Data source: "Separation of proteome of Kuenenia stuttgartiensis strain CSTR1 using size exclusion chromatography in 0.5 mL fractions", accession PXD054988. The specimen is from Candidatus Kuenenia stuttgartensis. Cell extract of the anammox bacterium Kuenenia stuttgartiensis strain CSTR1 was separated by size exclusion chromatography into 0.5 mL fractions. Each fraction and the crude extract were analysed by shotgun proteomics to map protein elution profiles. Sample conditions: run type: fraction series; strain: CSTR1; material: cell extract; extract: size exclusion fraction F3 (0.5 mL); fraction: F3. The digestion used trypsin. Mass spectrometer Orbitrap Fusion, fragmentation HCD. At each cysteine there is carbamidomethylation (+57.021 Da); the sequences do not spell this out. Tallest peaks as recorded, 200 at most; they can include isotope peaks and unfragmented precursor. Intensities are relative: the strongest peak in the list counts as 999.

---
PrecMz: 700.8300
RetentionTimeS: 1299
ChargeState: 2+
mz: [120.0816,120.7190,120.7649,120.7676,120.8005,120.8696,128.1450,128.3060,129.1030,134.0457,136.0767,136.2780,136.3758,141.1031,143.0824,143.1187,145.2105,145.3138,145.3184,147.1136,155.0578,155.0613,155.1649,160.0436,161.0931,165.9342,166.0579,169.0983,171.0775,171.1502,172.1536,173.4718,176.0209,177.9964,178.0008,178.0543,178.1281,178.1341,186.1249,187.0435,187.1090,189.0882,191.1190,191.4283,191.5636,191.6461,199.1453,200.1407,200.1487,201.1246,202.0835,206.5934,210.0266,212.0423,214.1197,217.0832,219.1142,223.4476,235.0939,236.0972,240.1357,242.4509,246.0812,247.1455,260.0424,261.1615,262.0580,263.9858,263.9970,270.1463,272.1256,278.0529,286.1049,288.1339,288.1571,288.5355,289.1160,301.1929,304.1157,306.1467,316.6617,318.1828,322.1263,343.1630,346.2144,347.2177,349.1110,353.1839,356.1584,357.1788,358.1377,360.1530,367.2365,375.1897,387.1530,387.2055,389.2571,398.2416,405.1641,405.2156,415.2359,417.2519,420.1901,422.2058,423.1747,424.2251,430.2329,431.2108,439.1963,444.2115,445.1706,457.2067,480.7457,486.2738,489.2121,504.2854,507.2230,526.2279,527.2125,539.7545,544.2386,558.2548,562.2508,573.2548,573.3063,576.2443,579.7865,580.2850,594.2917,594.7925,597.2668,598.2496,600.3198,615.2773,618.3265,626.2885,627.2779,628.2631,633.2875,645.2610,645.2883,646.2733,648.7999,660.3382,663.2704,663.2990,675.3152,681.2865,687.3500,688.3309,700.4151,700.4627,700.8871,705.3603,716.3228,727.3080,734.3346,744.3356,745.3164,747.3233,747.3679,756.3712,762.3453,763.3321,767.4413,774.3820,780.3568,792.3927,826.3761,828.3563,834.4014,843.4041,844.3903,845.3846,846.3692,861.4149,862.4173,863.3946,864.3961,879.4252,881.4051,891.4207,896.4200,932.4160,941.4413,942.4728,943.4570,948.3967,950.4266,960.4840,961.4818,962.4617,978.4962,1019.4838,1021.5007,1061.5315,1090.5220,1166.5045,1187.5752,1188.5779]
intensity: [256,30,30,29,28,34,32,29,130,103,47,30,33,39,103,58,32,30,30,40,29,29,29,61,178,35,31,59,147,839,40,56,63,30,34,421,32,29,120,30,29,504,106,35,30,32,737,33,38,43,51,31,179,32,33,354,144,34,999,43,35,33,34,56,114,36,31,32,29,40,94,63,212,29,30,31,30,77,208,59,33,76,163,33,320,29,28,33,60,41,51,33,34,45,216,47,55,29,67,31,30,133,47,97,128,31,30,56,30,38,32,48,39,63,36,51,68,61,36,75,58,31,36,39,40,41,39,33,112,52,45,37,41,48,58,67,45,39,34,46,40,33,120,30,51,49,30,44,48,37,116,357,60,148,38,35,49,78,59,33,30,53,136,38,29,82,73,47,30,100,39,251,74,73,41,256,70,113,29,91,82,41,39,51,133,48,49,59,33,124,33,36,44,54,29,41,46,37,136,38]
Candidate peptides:
1. VVFASNSSSVTSTD 0.99
Modifications: none; Monoisotopic mass: 1399.6467 Da; Mass error: -0.9 ppm; Matched intensity: 47%; Backbone bonds with an ion: 12 of 13; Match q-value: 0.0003; From protein: S-layer protein (KsCSTR_09970, A0A6G7GLF5); Protein's organism: Kuenenia stuttgartiensis; Order not shown by the fragments: none
Labelled peaks:
Imm-F: 120.0816
y1: 134.0457
int. TS-CO: 161.0931
int. SV-H2O: 169.0983
int. TS-H2O: 171.0775
a2: 171.1502
a2 13C: 172.1536
int. SV: 187.1090
int. TS: 189.0882
int. FA-CO: 191.1190
b2: 199.1453
b2 13C: 200.1487
int. VT: 201.1246
int. SN: 202.0835
y2-H2O: 217.0832
int. FA: 219.1142
y2: 235.0939
y2 13C: 236.0972
int. VF: 247.1455
int. SVT-H2O: 270.1463
int. FAS-H2O: 288.1339
int. SVT: 288.1571
int. SNS: 289.1160
y3-H2O: 304.1157
int. FAS: 306.1467
int. VFA: 318.1828
y3: 322.1263
b3: 346.2144
b3 13C: 347.2177
int. ASNS: 360.1530
int. SSVT: 375.1897
a4: 389.2571
y4-H2O: 405.1641
int. VFAS: 405.2156
b4: 417.2519
int. FASN: 420.1901
y4: 423.1747
b5-H2O: 486.2738
b5: 504.2854
b6-H2O: 600.3198
b6: 618.3265
b7-H2O: 687.3500
b7-NH3: 688.3309
b7: 705.3603
b8-H2O: 774.3820
b8: 792.3927
b9-H2O: 861.4149
b9-H2O 13C: 862.4173
b9: 879.4252
b10-H2O: 960.4840
b10-H2O 13C: 961.4818
b10: 978.4962
b11-H2O: 1061.5315